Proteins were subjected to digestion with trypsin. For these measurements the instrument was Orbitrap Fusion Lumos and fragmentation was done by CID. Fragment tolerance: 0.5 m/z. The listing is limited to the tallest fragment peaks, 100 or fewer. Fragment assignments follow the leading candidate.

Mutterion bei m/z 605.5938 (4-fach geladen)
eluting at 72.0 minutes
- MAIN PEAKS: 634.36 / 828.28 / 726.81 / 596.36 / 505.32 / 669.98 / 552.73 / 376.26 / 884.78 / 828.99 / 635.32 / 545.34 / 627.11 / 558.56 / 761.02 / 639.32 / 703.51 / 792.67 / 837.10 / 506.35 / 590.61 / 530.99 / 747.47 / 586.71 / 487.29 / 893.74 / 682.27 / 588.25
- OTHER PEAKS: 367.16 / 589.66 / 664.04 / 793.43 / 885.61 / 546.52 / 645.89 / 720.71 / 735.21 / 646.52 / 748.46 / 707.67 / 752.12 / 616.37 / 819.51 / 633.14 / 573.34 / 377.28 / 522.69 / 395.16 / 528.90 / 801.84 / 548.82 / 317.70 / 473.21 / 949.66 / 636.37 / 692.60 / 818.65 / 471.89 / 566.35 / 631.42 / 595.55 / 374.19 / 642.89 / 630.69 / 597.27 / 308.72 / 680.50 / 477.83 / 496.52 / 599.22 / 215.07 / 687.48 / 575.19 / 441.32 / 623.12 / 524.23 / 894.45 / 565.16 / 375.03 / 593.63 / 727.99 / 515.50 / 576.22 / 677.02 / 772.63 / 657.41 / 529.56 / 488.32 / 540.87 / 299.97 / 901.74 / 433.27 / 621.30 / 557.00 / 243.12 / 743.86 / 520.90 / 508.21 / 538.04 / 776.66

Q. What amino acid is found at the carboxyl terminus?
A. K, lysine.

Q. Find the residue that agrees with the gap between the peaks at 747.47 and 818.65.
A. Observed 71.18, residue mass 71.04, matched to alanine (A).

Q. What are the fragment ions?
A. 634.36 -> y3; 726.81 -> y13^3+; 596.36 -> b12^3+; 505.32 -> y2; 669.98 -> y11^3+; 376.26 -> y1; 635.32 -> y3 M+1; 627.11 -> y10^3+; 761.02 -> y9^2+; 703.51 -> y8^2+; 837.10 -> b11^2+; 506.35 -> y2 M+1; 747.47 -> y4; 893.74 -> b12^2+; 645.89 -> y7^2+; 616.37 -> y3-18; 377.28 -> y1 M+1; 818.65 -> y5; 215.07 -> a2; 524.23 -> b5-18; 299.97 -> b3; 243.12 -> b2; 743.86 -> b9^2+

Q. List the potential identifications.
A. ELGLEK[+229.1629]DDK[+229.1629]DAIEEK[+229.1629] (confidence 99%)